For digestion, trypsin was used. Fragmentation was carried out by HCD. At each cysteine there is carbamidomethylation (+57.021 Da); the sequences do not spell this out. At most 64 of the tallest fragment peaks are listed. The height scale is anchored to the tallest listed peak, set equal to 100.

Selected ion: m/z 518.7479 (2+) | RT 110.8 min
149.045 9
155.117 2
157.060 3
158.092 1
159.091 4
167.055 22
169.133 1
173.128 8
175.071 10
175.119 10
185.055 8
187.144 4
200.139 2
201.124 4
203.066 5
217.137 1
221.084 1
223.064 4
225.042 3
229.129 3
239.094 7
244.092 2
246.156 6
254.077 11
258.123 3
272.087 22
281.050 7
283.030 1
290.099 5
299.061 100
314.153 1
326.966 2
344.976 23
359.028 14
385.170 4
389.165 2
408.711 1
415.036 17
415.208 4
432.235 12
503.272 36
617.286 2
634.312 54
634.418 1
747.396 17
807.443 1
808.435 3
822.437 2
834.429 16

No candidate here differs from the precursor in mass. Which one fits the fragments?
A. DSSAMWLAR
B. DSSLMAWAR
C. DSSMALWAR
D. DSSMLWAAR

B
The matched b and y ions number 6 for A, 9 for B, 7 for C and 7 for D.

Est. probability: 99%
Fragment matches: 175.119 y1, 246.156 y2, 432.235 y3, 503.272 y4, 634.312 y5, 747.396 y6, 834.429 y7, 203.066 b2, 290.099 b3, 158.092 y1-NH3, 229.129 y2-NH3, 415.208 y3-NH3, 617.286 y5-NH3, 408.711 y7-H2O 2+, 185.055 b2-H2O, 272.087 b3-H2O, 385.170 b4-H2O, 175.071 a2, 173.128 internal SL-CO, 201.124 internal SL, 258.123 internal AW, 389.165 internal MAW, 159.091 immonium W